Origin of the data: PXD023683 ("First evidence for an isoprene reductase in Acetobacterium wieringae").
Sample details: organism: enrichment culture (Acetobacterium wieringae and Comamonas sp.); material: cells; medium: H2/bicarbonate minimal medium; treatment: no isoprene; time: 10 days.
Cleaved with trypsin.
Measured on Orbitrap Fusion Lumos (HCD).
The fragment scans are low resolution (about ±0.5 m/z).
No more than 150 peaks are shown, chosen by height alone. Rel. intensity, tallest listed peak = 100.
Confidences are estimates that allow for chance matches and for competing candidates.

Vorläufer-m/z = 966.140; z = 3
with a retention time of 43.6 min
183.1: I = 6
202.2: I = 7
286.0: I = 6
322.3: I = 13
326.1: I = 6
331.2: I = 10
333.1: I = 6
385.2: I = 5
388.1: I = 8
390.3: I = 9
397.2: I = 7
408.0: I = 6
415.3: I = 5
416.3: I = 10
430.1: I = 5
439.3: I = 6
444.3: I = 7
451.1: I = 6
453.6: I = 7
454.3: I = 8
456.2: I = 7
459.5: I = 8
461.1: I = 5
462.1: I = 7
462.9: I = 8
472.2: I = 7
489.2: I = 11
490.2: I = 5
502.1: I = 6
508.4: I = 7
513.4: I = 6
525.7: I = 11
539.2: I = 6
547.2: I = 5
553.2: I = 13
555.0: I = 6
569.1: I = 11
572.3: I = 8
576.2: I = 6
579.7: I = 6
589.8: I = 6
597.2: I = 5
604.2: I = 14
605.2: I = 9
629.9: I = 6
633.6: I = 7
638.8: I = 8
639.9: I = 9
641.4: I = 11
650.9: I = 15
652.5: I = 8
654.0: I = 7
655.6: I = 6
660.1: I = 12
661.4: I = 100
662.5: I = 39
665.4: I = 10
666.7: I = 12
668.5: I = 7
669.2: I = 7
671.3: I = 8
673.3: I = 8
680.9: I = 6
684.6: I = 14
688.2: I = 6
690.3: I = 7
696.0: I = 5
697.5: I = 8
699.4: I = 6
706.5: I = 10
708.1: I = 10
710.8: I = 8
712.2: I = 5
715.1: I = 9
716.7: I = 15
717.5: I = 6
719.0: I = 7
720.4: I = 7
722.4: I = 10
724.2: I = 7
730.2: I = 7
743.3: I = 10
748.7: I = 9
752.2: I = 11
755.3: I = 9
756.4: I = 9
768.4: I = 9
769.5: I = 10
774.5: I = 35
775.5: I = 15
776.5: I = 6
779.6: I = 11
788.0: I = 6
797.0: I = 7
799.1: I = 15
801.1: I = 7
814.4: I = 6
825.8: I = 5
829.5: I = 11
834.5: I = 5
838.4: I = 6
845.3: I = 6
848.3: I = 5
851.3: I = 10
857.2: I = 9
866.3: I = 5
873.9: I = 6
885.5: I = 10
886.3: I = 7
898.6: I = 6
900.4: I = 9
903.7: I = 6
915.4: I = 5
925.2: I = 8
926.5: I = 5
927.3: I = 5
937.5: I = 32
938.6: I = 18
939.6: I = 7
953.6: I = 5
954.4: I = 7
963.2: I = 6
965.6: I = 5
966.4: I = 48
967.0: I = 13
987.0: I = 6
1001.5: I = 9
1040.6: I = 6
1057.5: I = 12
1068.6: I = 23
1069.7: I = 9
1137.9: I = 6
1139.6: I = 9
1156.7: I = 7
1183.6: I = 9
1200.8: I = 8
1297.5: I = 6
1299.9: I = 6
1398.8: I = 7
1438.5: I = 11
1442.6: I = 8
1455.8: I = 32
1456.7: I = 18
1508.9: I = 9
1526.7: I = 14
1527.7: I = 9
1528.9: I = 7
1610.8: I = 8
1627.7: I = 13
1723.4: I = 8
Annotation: 322.3: y2, 661.4: y5, 331.2: y5(2+), 774.5: y6, 937.5: y7, 1068.6: y8, 1183.6: y9, 1398.8: y11, 1455.8: y12, 1526.7: y13, 1627.7: y14, 390.3: b4, 489.2: b5, 604.2: b6, 885.5: b9, 1057.5: b11, 1156.7: b12, 1610.8: y14-NH3, 472.2: b5-NH3, 1139.6: b12-NH3, 673.3: a7, 662.5: y5 M+1, 775.5: y6 M+1, 886.3: b9 M+1, 938.6: y7 M+1, 1069.7: y8 M+1, 1456.7: y12 M+1, 1527.7: y13 M+1
Suggested sequence: STSNVDPLADGVLTAGTNDMYLPLEFR (confidence 0.99)
Modified residues: none
Molecular formula: C126H198N32O44S
Calculated monoisotopic mass: 2895.3960 Da
Share of listed intensity explained: 34%
Cleavages seen: 16 of 26
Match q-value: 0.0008
Order not fixed by the main ion series: S1-N4, P7-A9, D10-G11, T17-N18, P23-E25, F26-R27